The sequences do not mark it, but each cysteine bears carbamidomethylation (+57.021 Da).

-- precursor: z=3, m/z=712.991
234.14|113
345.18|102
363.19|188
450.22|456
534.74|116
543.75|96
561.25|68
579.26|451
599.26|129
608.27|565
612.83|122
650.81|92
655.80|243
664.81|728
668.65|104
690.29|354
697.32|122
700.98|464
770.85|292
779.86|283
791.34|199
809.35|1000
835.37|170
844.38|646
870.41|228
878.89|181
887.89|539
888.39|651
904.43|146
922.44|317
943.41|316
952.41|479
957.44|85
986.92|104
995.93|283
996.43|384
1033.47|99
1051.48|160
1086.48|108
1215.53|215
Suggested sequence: DGIHGATFASEELTEESESK
Chance of being right: 0.99
Calculated mass: 2135.9495 Da
Explained intensity: 92%
Cleavages seen: 10 of 19
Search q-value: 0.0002
Taxon: Staphylococcus aureus
Precursor neutral mass: 2135.951 Da
Residues the ladder does not order: D1-A9, T14-E15
What each peak is: {"234.14": "y2+", "345.18": "y3-H2O+", "363.19": "y3+", "450.22": "y4+", "534.74": "b11-H2O++", "543.75": "b11++", "561.25": "y5-H2O+", "579.26": "y5+", "599.26": "b12-H2O++", "608.27": "b12++", "655.80": "b13-H2O++", "664.81": "b13++", "690.29": "y6-H2O+", "770.85": "b15-H2O++", "779.86": "b15++", "791.34": "y7-H2O+", "809.35": "y7+", "835.37": "b16-H2O++", "844.38": "b16++", "870.41": "b9+", "878.89": "b17-H2O++", "887.89": "b17++", "888.39": "b17++ isotope", "904.43": "y8-H2O+", "922.44": "y8+", "943.41": "b18-H2O++", "952.41": "b18++", "957.44": "b10+", "986.92": "b19-H2O++", "995.93": "b19++", "996.43": "b19++ isotope", "1033.47": "y9-H2O+", "1051.48": "y9+", "1086.48": "b11+", "1215.53": "b12+"}

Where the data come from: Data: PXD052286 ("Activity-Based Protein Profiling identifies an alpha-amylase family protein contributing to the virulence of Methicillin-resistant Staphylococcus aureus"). Source organism: Staphylococcus aureus. Live cells labelled with biotinylated probes (2 µM) or DMSO, lysed in RIPA, streptavidin enrichment, on-bead trypsin digestion, C18 cleanup; nanoLC C18 60 min gradient, Orbitrap Exploris 480 DDA Top20; Proteome Discoverer 2.5. Sample details: strain: USA300 JE2; material: cells; medium: tryptic soy agar with 100 mM MgCl2; time: 24 h growth; extract: streptavidin enrichment of probe-labelled proteins. Digested with trypsin. Which fragmentation method? CID.